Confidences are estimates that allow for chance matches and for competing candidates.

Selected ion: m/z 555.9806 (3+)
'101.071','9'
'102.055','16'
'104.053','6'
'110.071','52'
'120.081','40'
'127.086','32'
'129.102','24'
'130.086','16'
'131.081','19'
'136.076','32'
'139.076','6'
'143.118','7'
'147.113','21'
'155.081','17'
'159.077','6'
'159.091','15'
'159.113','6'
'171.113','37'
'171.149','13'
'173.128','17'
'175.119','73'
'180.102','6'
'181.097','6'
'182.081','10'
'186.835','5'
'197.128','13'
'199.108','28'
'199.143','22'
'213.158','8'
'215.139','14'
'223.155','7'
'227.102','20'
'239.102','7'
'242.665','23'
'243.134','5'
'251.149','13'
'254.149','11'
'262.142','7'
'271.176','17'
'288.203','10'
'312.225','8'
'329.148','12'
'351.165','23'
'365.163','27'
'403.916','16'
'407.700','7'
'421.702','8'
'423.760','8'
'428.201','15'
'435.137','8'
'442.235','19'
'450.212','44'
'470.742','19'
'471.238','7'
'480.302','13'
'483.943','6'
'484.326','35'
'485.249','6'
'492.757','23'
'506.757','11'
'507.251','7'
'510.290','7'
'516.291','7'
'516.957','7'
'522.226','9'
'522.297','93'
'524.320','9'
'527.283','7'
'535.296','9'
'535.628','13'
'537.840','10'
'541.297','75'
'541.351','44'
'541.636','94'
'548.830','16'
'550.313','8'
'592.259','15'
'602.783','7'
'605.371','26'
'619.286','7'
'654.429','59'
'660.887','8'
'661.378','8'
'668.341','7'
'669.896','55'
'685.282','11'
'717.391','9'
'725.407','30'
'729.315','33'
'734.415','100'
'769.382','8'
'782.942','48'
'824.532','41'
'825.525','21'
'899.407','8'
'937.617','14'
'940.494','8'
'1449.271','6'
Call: TPEELHLGILGPVIR + a sodium ion in place of a proton (+21.982 Da) (site open)
Estimated confidence: highly likely
Source protein: ferroxidase (cp, A0A1S3KL83); Protein's organism: Salmo salar; Precursor neutral mass: 1664.920 Da
Annotation:
| m/z | ion |
|---|---|
| 175.119 | y1 +R |
| 288.203 | y2 +I |
| 484.326 | y4 +PV |
| 242.665 | y4^2 |
| 541.351 | y5 +G |
| 271.176 | y5^2 |
| 654.429 | y6 +L |
| 824.532 | y8 +GI |
| 937.617 | y9 +L |
| 537.840 | y10^2 +H |
| 669.896 | y12^2 +E[+21.9819]L |
| 734.415 | y13^2 +E |
| 782.942 | y14^2 +P |
| 522.297 | y14^3 |
| 199.108 | b2 +TP |
| 592.259 | b5 +EE[+21.9819]L |
| 729.315 | b6 +H |
| 365.163 | b6^2 |
| 421.702 | b7^2 +L |
| 450.212 | b8^2 +G |
| 506.757 | b9^2 +I |
| 524.320 | y5-NH3 |
| 660.887 | y12-H2O^2 |
| 661.378 | y12-NH3^2 |
| 725.407 | y13-H2O^2 |
| 181.097 | b2-H2O |
| 171.113 | a2 |
| 127.086 | int GP-CO |
| 155.081 | int GP |
| 197.128 | int PV |
| 213.158 | int VI |
| 223.155 | int LH-CO |
| 227.102 | int PE |
| 251.149 | int LH |
| 254.149 | int GPV |
| 102.055 | Imm-E |
| 110.071 | Imm-H |

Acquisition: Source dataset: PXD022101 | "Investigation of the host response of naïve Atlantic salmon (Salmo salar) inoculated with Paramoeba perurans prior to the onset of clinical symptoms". Biological source: Salmo salar. Sample conditions: material: blood serum. The protease used was trypsin. Instrument and fragmentation method: Q Exactive, HCD.